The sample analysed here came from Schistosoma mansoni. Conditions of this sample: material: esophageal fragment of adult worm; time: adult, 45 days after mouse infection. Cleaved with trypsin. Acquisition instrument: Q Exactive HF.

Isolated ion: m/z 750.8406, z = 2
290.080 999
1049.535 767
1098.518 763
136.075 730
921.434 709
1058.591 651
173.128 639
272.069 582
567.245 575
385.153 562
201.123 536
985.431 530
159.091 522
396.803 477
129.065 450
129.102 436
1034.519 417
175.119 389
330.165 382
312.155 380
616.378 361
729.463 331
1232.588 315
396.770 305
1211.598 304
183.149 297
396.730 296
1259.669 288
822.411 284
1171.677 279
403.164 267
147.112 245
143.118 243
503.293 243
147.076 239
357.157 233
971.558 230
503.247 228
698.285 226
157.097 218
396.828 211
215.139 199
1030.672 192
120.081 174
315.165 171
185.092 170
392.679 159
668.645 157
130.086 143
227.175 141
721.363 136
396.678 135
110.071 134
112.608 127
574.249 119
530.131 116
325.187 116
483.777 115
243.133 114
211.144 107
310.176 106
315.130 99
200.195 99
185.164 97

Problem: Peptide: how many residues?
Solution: 13 residues long.

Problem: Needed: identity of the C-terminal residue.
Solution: Lysine, K.

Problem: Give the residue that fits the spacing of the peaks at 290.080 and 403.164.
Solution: The gap comes to 113.084. The residue that fits is leucine or isoleucine (L/I), residue mass 113.084.

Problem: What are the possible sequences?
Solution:
* EC[Carbamidomethyl]ILSSLMSM[Oxidation]EGK | 98%

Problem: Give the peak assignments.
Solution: {"y1-H2O": 129.102, "y1-NH3": 130.086, "y1": 147.112, "b2-H2O": 272.069, "b2": 290.080, "y3-H2O": 315.165, "b3-H2O": 385.153, "b3": 403.164, "y5-CH4SO": 503.247, "y5": 567.245, "y6": 698.285, "y9-CH4SO": 921.434, "y9": 985.431, "y10-CH4SO": 1034.519, "y10": 1098.518, "y11": 1211.598}
Probable second peptide in the scan: EIPINLTFEQAAR/2 at m/z 751.40, with y1 175.119, b2 243.133, y6 721.363, y7 822.411, y9 1049.535, y11 1259.669